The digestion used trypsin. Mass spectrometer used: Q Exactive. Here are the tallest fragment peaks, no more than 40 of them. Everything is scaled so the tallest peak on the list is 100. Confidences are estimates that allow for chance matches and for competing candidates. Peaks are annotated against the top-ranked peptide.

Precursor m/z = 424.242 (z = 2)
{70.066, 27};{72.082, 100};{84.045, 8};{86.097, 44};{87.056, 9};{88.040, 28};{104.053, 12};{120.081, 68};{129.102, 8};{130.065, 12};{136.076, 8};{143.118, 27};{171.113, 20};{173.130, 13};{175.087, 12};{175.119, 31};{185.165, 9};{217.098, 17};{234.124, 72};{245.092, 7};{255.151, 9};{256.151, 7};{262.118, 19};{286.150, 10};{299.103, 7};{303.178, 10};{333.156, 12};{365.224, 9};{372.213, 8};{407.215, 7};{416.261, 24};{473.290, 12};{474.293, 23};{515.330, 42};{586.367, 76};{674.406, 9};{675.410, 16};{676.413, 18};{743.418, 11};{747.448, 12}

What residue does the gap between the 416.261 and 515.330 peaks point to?
The gap is 99.069, which matches valine (V), residue mass 99.068.

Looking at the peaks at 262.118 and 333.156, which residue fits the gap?
The two peaks differ by 71.038; this matches alanine (A), residue mass 71.037.

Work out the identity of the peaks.
175.119 (y1 +R); 303.178 (y2 +Q); 416.261 (y3 +I); 515.330 (y4 +V); 586.367 (y5 +A); 262.118 (b2 +NF); 333.156 (b3 +A); 286.150 (y2-NH3); 245.092 (b2-NH3); 87.056 (a1); 234.124 (a2); 143.118 (internal AV-CO); 171.113 (internal AV); 72.082 (Imm-V); 84.045 (Imm-Q-NH3); 86.097 (Imm-L/I); 120.081 (Imm-F)

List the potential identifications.
NFAVIQR
Chance of being right: 99%